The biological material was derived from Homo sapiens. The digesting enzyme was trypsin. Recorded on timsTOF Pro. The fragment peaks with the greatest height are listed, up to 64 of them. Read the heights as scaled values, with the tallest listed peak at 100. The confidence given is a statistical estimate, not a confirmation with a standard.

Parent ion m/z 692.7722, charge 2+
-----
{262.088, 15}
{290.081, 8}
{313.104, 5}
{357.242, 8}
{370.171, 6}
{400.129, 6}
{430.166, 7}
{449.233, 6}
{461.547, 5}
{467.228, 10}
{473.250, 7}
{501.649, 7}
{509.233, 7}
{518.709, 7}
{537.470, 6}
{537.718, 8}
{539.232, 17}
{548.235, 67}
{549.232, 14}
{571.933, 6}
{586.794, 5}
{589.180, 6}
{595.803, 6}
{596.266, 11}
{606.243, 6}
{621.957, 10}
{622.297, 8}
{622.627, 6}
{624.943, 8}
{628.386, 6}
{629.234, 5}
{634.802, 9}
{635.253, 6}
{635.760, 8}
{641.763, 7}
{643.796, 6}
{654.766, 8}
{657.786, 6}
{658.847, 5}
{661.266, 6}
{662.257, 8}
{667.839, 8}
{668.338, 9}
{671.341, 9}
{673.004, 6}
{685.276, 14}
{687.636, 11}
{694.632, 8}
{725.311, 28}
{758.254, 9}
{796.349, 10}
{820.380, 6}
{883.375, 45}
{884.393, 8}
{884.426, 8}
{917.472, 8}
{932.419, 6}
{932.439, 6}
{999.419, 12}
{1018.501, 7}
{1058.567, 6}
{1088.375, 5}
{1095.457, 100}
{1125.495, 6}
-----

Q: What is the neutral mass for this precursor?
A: Computed: 1383.530 Da. Method: (m/z − 1.00728) × 2.

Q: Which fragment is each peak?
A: a(2) 262.088, b(2) 290.081, y(3) 467.228, y(9)-H2O^2+ 539.232, y(9)^2+ 548.235, y(4) 596.266, y(10)^2+ 635.253, y(10)^2+ isotope 635.760, y(5) 725.311, y(6) 796.349, y(7) 883.375, y(9) 1095.457

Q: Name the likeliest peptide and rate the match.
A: DC(+71.04)PDSAEEYER (99%)

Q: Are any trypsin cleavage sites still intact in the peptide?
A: No.

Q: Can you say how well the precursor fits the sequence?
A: +3.6 ppm, based on a calculated m/z of 692.7697.